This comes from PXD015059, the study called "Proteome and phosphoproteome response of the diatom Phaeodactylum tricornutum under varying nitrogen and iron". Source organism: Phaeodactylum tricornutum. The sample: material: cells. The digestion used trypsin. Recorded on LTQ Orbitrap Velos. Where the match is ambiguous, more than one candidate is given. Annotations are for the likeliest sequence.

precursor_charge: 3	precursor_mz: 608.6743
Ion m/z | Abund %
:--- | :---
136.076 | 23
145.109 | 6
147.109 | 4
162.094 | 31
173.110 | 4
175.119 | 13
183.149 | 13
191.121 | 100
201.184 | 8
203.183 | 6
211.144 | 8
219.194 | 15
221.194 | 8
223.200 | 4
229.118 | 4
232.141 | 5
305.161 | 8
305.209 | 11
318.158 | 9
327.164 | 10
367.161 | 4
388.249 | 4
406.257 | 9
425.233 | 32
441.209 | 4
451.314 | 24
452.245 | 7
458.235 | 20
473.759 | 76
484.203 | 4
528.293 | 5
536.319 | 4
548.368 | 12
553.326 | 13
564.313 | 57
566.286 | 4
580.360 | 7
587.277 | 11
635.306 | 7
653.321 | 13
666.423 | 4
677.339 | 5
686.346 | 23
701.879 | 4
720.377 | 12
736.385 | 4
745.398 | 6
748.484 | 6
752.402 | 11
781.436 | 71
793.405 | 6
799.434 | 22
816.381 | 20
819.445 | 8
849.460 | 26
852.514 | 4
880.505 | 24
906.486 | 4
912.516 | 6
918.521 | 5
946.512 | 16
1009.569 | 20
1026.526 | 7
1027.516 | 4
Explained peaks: 175.12: y1 +R; 793.41: y7; 906.49: y8 +I; 720.38: b5; 819.45: b6 +V; 918.52: b7 +V
Possible identities: {"[+304.2054]-AAASDVVITTTDTVR": 0.90}
Modified residues: an iTRAQ 8-plex tag on the N-terminus | Molecular formula: C70[13C]7H134N21[15N]O28 | Error: +3.7 ppm | Intensity explained: 5% | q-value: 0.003 | Measured neutral mass: 1823.001 Da | Order not shown by the fragments: A1-D5, T9-V14